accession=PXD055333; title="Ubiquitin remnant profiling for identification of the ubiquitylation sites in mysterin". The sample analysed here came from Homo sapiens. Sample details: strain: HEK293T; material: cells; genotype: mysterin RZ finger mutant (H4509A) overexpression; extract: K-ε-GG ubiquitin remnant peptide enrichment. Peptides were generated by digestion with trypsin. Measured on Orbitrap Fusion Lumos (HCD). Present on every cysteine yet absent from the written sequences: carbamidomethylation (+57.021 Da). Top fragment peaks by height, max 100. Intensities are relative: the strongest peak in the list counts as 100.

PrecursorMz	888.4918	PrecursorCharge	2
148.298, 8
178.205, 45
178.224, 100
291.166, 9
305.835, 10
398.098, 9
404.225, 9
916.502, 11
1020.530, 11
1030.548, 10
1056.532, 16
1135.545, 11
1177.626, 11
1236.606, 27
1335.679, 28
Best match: SVVAK[GG]FNASQLITQR, low
Measured neutral mass: 1774.969 Da
Annotation:
1177.63 → y10
1030.55 → y9
404.23 → y3